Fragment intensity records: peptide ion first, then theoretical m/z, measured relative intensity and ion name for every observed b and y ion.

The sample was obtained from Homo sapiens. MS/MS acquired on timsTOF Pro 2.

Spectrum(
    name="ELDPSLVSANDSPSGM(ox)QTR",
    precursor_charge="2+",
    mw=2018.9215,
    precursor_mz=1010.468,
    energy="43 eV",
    peaks=[(276.167, 0.68, "y2"), (455.214, 0.43, "b4"), (542.246, 0.69, "b5"), (551.261, 0.39, "y4"), (608.282, 0.61, "y5"), (655.330, 0.46, "b6"), (695.314, 0.44, "y6"), (754.398, 1.00, "b7"), (792.367, 0.49, "y7"), (841.430, 0.40, "b8"), (879.399, 0.49, "y8"), (912.467, 0.54, "b9"), (994.426, 0.52, "y9"), (1108.469, 0.56, "y10"), (1141.537, 0.36, "b11"), (1179.506, 0.45, "y11"), (1228.569, 0.49, "b12"), (1266.538, 0.64, "y12"), (1365.606, 0.97, "y13")]
)

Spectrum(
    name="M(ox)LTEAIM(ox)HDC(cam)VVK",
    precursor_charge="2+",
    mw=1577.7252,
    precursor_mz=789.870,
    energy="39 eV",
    peaks=[(261.127, 0.69, "b2"), (505.280, 0.53, "y4"), (562.254, 0.47, "b5"), (620.307, 0.60, "y5"), (675.338, 0.89, "b6"), (757.366, 0.47, "y6"), (822.374, 0.37, "b7"), (904.402, 0.60, "y7"), (1017.486, 0.63, "y8"), (1074.459, 0.36, "b9"), (1088.523, 1.00, "y9"), (1217.565, 0.63, "y10"), (1318.613, 0.06, "y11")]
)

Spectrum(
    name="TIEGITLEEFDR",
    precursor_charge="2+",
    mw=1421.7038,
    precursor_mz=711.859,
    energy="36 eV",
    peaks=[(437.214, 0.87, "y3"), (695.299, 0.52, "y5"), (808.384, 0.84, "y6"), (909.431, 1.00, "y7"), (1022.515, 0.60, "y8"), (1079.537, 0.49, "y9"), (1208.579, 0.64, "y10")]
)

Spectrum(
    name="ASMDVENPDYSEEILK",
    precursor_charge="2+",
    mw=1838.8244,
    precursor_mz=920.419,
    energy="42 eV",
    peaks=[(373.281, 0.52, "y3"), (405.144, 0.04, "b4"), (502.324, 0.36, "y4"), (504.212, 1.00, "b5"), (631.366, 0.48, "y5"), (633.255, 0.42, "b6"), (718.398, 0.53, "y6"), (747.298, 0.45, "b7"), (996.488, 0.39, "y8"), (1093.541, 0.32, "y9"), (1207.584, 0.41, "y10"), (1336.627, 0.28, "y11")]
)

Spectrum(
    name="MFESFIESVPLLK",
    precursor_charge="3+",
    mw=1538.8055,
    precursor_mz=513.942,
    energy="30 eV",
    peaks=[(260.197, 0.72, "y2"), (373.281, 0.91, "y3"), (408.159, 0.64, "b3"), (470.334, 1.00, "y4"), (495.191, 0.82, "b4"), (569.402, 0.70, "y5"), (642.259, 0.57, "b5"), (656.434, 0.39, "y6"), (755.343, 0.57, "b6"), (785.477, 0.90, "y7"), (898.561, 0.05, "y8")]
)

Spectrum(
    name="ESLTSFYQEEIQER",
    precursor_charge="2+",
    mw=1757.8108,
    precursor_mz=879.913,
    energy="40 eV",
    peaks=[(304.162, 1.00, "y2"), (432.220, 0.63, "y3"), (518.246, 0.59, "b5"), (665.314, 0.79, "b6"), (674.347, 0.82, "y5"), (803.389, 0.63, "y6"), (828.377, 0.98, "b7"), (931.448, 0.37, "y7"), (1094.511, 0.85, "y8"), (1328.612, 0.65, "y10")]
)

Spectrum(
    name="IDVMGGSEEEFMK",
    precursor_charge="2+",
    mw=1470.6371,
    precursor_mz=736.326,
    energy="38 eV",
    peaks=[(229.118, 0.91, "b2"), (328.187, 1.00, "b3"), (425.222, 0.47, "y3"), (516.249, 0.45, "b5"), (554.264, 0.27, "y4"), (660.302, 0.36, "b7"), (683.307, 0.38, "y5"), (812.349, 0.39, "y6"), (899.382, 0.08, "y7"), (956.403, 0.37, "y8"), (1013.424, 0.98, "y9"), (1144.465, 0.48, "y10"), (1358.560, 0.24, "y12")]
)

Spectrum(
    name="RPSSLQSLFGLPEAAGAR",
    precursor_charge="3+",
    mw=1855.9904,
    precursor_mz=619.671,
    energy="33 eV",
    peaks=[(335.188, 0.48, "b6²⁺"), (336.177, 0.39, "y7²⁺"), (374.215, 0.45, "y4"), (392.719, 0.59, "y8²⁺"), (428.225, 0.32, "b4"), (435.246, 0.41, "b8²⁺"), (445.252, 0.26, "y5"), (537.291, 0.40, "b10²⁺"), (541.309, 0.28, "b5"), (574.294, 0.56, "y6"), (669.368, 0.31, "b6"), (671.347, 1.00, "y7"), (756.400, 0.42, "b7"), (758.910, 0.35, "y15²⁺"), (784.431, 0.40, "y8"), (841.453, 0.71, "y9"), (869.484, 0.35, "b8"), (988.521, 0.43, "y10"), (1016.552, 0.42, "b9"), (1073.574, 0.38, "b10"), (1101.605, 0.29, "y11"), (1186.658, 0.22, "b11")]
)

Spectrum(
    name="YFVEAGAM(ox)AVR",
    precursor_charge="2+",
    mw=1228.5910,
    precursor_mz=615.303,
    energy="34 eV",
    peaks=[(274.187, 0.13, "y2"), (311.139, 0.67, "b2"), (345.224, 0.34, "y3"), (410.207, 0.29, "b3"), (492.260, 0.27, "y4"), (539.250, 0.22, "b4"), (563.297, 0.37, "y5"), (610.287, 0.39, "b5"), (620.318, 0.22, "y6"), (667.309, 0.50, "b6"), (691.356, 1.00, "y7"), (738.346, 0.16, "b7"), (820.398, 0.28, "y8"), (919.467, 0.19, "y9")]
)

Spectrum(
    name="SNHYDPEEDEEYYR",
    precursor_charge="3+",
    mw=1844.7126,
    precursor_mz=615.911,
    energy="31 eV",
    peaks=[(338.182, 0.19, "y2"), (339.141, 0.20, "b3"), (357.646, 0.09, "b6²⁺"), (422.167, 0.23, "b7²⁺"), (486.688, 0.20, "b8²⁺"), (501.246, 0.22, "y3"), (502.204, 0.20, "y7²⁺"), (502.204, 0.24, "b4"), (544.202, 0.27, "b9²⁺"), (608.723, 0.13, "b10²⁺"), (615.251, 0.26, "y9²⁺"), (617.231, 1.00, "b5"), (630.288, 0.32, "y4"), (714.284, 0.24, "b6"), (759.331, 0.30, "y5"), (843.327, 0.72, "b7"), (874.358, 0.23, "y6"), (1003.400, 0.20, "y7"), (1087.396, 0.18, "b9"), (1132.443, 0.18, "y8"), (1216.439, 0.17, "b10"), (1345.481, 0.05, "b11")]
)

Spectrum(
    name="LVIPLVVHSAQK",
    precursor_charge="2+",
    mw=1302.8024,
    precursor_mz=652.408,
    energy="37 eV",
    peaks=[(213.160, 0.83, "b2"), (326.244, 0.36, "b3"), (423.297, 0.38, "b4"), (433.241, 0.47, "y4"), (570.299, 1.00, "y5"), (669.368, 0.95, "y6"), (768.436, 0.37, "y7"), (881.520, 0.33, "y8"), (978.573, 0.96, "y9"), (1091.657, 0.31, "y10"), (1190.726, 0.14, "y11")]
)

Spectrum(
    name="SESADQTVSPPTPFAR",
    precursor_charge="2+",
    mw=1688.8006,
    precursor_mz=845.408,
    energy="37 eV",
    peaks=[(490.178, 0.81, "b5"), (490.277, 0.46, "y4"), (618.237, 0.57, "b6"), (719.284, 0.62, "b7"), (785.430, 1.00, "y7"), (818.353, 0.52, "b8"), (872.462, 0.80, "y8"), (905.385, 0.18, "b9"), (971.531, 0.33, "y9"), (1072.579, 0.40, "y10")]
)